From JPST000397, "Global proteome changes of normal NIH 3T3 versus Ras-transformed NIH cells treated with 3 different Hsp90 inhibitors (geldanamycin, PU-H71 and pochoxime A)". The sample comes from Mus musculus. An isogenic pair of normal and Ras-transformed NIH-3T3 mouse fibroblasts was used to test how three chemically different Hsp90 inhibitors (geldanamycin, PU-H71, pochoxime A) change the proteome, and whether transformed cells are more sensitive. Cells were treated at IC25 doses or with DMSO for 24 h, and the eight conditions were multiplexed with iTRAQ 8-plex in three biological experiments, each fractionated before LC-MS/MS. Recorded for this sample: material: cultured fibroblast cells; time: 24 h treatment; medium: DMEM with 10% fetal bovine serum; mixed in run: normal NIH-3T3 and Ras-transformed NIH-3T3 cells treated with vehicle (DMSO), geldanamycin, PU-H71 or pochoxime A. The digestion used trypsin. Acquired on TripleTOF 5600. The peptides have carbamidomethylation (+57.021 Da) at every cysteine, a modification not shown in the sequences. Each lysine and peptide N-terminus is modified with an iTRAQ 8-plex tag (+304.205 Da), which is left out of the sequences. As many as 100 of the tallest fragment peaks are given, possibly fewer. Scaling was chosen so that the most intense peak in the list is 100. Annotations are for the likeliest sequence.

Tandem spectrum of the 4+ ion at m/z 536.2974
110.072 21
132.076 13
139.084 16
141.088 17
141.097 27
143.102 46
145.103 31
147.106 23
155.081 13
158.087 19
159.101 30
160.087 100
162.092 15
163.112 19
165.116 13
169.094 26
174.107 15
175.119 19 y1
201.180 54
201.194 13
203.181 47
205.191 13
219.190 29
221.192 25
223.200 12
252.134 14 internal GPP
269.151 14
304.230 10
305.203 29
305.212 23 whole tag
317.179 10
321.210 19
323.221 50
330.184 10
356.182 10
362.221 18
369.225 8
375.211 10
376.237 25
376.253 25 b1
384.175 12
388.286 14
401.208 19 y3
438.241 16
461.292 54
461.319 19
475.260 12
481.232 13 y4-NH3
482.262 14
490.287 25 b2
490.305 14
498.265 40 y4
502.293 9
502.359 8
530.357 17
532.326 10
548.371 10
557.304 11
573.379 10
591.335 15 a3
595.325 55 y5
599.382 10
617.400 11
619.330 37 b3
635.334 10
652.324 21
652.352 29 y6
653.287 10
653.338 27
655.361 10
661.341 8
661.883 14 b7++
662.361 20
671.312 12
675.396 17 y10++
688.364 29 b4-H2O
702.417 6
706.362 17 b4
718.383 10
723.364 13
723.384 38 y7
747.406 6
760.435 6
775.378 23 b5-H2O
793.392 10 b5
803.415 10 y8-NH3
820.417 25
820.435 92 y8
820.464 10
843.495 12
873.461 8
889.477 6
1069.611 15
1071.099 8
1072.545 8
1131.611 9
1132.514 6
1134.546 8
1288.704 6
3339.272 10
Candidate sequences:
1. ANESSPKPAGPPPER [very strong, 99%]
Modified residues: only the fixed ones
Chemical formula: C79[13C]14H152N26[15N]2O29
Precursor error: -4.0 ppm
Backbone bonds with an ion: 12 of 14
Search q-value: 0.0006
Protein match: Allograft inflammatory factor 1-like (Aif1l, Q9EQX4)
Organism: Mus musculus
Observed mass: 2141.160 Da
Residues the ladder does not order: P6-K7, P13-E14